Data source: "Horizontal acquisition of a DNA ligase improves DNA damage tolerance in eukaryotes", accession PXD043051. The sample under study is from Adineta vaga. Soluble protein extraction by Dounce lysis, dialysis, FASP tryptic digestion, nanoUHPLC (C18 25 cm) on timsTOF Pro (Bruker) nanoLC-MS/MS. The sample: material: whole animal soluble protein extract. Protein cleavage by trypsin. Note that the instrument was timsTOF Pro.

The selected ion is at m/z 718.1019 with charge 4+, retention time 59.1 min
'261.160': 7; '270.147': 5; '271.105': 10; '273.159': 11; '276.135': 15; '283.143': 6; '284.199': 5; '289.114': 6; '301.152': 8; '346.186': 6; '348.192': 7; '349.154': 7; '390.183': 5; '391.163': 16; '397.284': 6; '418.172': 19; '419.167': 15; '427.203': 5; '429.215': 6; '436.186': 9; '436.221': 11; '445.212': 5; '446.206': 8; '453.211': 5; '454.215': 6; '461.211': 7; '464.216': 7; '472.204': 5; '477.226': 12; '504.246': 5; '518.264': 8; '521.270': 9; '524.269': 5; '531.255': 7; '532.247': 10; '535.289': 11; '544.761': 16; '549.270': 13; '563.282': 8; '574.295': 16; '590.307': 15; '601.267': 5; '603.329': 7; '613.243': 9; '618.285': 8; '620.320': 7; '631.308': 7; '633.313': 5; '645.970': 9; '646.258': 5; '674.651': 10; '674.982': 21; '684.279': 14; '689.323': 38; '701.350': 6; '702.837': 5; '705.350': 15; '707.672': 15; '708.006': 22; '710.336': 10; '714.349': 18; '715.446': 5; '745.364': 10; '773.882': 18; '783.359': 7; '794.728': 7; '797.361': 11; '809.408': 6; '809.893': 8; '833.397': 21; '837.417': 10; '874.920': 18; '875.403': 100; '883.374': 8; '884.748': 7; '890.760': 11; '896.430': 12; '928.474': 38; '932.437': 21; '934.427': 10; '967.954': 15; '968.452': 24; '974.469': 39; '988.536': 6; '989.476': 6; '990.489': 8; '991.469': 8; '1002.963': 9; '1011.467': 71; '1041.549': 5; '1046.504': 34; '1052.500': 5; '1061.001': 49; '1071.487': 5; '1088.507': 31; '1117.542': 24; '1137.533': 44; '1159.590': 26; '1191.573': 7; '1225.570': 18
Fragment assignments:
427.203,y3+ +HDR
714.349,y6+ +SSL
991.469,y8+ +NY
1088.507,y9+ +P
544.761,y9++
1225.570,y10+ +H
705.350,y12++ +AI
773.882,y13++ +H
809.408,y14++ +A
874.920,y15++ +M
932.437,y16++ +D
967.954,y17++ +A
1011.467,y18++ +S
674.651,y18+++
1061.001,y19++ +V
707.672,y19+++
1117.542,y20++ +L
745.364,y20+++
1071.487,y9-NH3+
1002.963,y18-NH3++
1052.500,y19-NH3++
270.147,b3-H2O+
472.204,b5-NH3+
618.285,b6-H2O+
271.105,int(SNS-H2O)
289.114,int(SNS)
348.192,int(SFL)
349.154,int(NSF)
436.186,int(SNSF)
453.211,int(SLHD)
674.982,y18+++ isotope
708.006,y19+++ isotope
968.452,y17++ isotope
Proposed sequence: SISNSFLVSADMAHAIHPNYSSLHDR
Confidence: 0.99
Other contenders: none
Mods: none
Precursor error: +6.0 ppm
Bond coverage: 14 of 25